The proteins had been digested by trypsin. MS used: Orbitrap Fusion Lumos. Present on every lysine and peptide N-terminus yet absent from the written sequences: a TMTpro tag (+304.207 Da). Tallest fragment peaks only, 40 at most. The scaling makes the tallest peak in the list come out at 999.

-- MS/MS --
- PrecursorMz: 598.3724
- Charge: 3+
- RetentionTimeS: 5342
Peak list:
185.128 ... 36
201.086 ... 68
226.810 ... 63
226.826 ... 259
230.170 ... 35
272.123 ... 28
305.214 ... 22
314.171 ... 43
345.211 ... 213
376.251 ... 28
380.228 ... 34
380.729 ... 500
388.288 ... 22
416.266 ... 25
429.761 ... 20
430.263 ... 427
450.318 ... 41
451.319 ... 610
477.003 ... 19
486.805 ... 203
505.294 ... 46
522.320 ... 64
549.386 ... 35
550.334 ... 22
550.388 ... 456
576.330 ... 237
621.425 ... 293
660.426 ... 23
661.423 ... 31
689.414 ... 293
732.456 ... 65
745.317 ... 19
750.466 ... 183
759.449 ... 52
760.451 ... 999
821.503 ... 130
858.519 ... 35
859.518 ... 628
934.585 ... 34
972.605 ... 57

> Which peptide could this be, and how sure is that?
AEALAVIAEAVK [0.99]

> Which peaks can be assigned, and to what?
internal-AL: 185.128
internal-EA: 201.086
internal-AEA: 272.123
tag ion: 305.214
internal-EAL: 314.171
b1: 376.251
y1: 451.319
b2: 505.294
y2: 550.388
b3: 576.330
y3: 621.425
a4: 661.423
b4: 689.414
y4-H2O: 732.456
y4: 750.466
b5: 760.451
y5: 821.503
b6: 859.518
y6: 934.585
b7: 972.605

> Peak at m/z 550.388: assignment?
m/z 550.388 corresponds to y2, i.e. the last 2 residues (VK), charge 1+.

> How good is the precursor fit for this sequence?
The theoretical m/z is 598.3725, which gives an error of -0.1 ppm.